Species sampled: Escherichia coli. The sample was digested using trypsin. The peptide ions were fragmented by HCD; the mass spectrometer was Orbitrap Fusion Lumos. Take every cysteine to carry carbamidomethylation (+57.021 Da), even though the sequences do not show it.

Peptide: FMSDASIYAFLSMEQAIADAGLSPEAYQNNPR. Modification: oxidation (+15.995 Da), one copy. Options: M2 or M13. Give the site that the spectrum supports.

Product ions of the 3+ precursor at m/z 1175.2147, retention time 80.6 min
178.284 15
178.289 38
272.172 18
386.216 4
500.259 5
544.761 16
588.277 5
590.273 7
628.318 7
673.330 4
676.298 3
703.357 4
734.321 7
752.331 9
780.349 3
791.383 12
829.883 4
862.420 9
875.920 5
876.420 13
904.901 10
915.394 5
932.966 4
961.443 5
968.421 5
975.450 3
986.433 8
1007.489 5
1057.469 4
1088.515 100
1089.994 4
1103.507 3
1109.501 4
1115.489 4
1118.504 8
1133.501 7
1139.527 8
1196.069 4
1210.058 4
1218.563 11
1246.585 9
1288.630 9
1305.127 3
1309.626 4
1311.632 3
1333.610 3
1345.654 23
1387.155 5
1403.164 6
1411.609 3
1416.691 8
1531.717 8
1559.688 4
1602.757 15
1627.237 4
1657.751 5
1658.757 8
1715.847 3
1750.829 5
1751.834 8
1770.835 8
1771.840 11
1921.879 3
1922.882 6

The ion evidence from b7 at 752.331, y21++ at 1139.527 and b11 at 1246.585 matches a modified M13 and not a modification on M2. The site is M13, that is, FMSDASIYAFLSM(+15.99)EQAIADAGLSPEAYQNNPR.

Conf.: 0.99
Ions assigned: 272.172 y2, 386.216 y3, 500.259 y4, 544.761 y9++, 588.277 y10++, 628.318 y5, 673.330 y12++, 734.321 b7-H2O, 752.331 b7, 791.383 y6, 862.420 y7, 915.394 b8, 968.421 b9-H2O, 986.433 b9, 1088.515 y9, 1115.489 b10-H2O, 1133.501 b10, 1139.527 y21++, 1196.069 y22++, 1246.585 b11, 1288.630 y11, 1305.127 y24++, 1333.610 b12, 1345.654 y12, 1416.691 y13, 1531.717 y14, 1602.757 y15, 1715.847 y16, 1921.879 b17, 1922.882 b17 isotope